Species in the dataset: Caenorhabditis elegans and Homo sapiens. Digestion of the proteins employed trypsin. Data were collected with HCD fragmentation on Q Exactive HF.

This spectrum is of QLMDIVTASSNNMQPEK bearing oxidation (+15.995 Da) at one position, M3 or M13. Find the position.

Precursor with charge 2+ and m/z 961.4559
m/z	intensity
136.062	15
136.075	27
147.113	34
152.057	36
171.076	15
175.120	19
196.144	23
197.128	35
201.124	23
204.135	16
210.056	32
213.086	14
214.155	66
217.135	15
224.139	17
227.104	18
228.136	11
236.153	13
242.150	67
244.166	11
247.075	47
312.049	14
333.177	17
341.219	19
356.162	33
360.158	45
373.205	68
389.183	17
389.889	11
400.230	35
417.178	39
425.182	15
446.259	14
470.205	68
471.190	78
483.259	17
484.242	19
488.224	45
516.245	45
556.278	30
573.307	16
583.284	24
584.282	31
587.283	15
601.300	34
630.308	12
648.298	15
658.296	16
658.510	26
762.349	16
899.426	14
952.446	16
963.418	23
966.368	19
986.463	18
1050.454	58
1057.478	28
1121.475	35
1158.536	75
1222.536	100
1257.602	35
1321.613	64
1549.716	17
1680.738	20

A modification at M13 accounts for y9 at 1050.454, y11 at 1222.536 and y12 at 1321.613, whereas one at M3 does not. The site of modification is M13; the peptide is QLMDIVTASSNNM(ox)QPEK.

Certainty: very high, 99%
Fragment matches: 147.113 (y1) | 201.124 (int(VT)) | 214.155 (a2) | 224.139 (b2-H2O) | 227.104 (int(PE)) | 242.150 (b2) | 247.075 (int(MD)) | 356.162 (b3-NH3) | 360.158 (int(LMD)) | 373.205 (y3) | 470.205 (b4-H2O) | 471.190 (b4-NH3) | 483.259 (y4-H2O) | 484.242 (y4-NH3) | 488.224 (b4) | 573.307 (a5) | 583.284 (b5-H2O) | 584.282 (b5-NH3) | 601.300 (b5) | 648.298 (y5) | 762.349 (y6) | 899.426 (y8-CH4SO) | 952.446 (p-H2O++) | 963.418 (y8) | 1050.454 (y9) | 1121.475 (y10) | 1158.536 (y11-CH4SO) | 1222.536 (y11) | 1257.602 (b12-NH3) | 1321.613 (y12) | 1549.716 (b14) | 1680.738 (y15)